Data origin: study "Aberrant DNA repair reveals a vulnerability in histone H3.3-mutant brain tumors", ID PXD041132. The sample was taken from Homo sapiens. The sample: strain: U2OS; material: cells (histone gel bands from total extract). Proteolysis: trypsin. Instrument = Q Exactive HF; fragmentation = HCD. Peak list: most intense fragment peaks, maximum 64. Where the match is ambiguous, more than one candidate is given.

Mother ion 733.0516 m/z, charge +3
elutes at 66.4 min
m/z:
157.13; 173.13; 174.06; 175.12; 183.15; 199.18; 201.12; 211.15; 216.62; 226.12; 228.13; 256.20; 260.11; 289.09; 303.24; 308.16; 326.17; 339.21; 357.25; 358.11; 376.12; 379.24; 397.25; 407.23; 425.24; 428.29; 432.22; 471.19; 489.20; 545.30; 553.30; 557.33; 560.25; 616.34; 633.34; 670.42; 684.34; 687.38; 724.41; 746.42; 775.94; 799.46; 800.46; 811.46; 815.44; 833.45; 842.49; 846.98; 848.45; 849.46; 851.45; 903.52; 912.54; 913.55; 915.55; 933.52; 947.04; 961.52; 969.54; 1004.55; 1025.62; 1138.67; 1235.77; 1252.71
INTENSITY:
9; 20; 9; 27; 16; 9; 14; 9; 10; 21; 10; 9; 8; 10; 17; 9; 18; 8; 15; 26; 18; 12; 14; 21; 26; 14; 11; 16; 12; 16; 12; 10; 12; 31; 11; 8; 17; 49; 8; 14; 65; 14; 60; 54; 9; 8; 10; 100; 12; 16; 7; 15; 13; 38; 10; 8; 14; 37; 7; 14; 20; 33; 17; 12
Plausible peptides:
1) (+42.01)-M(+15.99)DSLAAPQDRLVEQLLSPR, 90%
Theoretical neutral mass: 2196.1209 Da | Mass error: +5.5 ppm | Taxon: Homo sapiens | Observed mass: 2196.133 Da | Order not shown by the fragments: P7-V12, E13-P18
Fragment assignments:
175.12  y1 +R
842.49  y7
775.94  y13 2+
811.46  y14 2+ +A
846.98  y15 2+ +A
903.52  y16 2+ +L
947.04  y17 2+ +S
1004.55  y18 2+ +D
228.13  y4-NH3 2+